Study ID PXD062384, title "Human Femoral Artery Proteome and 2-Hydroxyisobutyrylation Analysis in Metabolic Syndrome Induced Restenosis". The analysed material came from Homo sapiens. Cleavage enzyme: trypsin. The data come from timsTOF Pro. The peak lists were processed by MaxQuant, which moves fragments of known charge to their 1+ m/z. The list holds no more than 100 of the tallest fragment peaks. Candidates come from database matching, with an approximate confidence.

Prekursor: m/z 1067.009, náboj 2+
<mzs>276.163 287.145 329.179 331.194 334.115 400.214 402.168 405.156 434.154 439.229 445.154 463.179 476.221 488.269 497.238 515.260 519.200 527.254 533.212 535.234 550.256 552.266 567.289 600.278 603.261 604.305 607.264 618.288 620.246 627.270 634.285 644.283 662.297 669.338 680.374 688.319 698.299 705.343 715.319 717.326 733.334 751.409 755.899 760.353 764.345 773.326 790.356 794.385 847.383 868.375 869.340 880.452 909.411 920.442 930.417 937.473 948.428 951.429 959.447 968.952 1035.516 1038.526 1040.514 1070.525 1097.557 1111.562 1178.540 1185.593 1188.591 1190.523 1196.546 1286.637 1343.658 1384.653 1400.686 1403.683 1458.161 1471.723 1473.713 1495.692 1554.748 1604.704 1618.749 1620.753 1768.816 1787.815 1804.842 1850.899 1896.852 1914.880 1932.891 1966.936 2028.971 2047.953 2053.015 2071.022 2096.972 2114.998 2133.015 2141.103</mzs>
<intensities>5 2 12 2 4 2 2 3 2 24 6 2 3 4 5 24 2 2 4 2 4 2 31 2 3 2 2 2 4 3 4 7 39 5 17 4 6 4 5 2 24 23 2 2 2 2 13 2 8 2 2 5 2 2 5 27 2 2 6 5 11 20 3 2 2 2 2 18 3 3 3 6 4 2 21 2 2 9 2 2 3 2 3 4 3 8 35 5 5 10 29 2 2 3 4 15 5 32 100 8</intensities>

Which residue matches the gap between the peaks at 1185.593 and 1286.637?
The spacing of 101.044 matches threonine (T), whose residue mass is 101.048.

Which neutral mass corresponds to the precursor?
The expression (m/z − 1.00728) × 2 evaluates to 2132.003 Da.

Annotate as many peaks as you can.
276.16: y_2
329.18: b_3
439.23: y_3
515.26: b_4
550.26: y_4-NH3
567.29: y_4
644.28: b_5-H2O
662.30: b_5
669.34: b_6-CH4SO
680.37: y_5
705.34: a_6
715.32: b_6-H2O
733.33: b_6
751.41: y_6
773.33: b_7-NH3
790.36: b_7
847.38: b_8
880.45: y_7
920.44: y_8-NH3
930.42: b_9-H2O
937.47: y_8
948.43: b_9
1038.53: y_9
1178.54: b_11-H2O
1185.59: y_10
1196.55: b_11
1286.64: y_11
1343.66: y_12
1400.69: y_13
1471.72: y_14
1554.75: y_15-CH4SO
1618.75: y_15
1787.82: y_16-NH3
1804.84: y_16
1914.88: y_17-H2O
1932.89: y_17
2028.97: y_18-NH3
2133.02: precursor

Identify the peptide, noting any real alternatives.
SLQWM(ox)AGGTFTGEALQYTR, secure

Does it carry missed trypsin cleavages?
Zero.

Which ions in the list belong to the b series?
b3, b4, b5, b6, b7, b8, b9 and b11.

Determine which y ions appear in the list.
y2, y3, y4, y5, y6, y7, y8, y9, y10, y11, y12, y13, y14, y15, y16 and y17.

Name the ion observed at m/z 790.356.
The peak at m/z 790.356 comes from b_7, that is, the first 7 residues (SLQWMAG), charge 1+.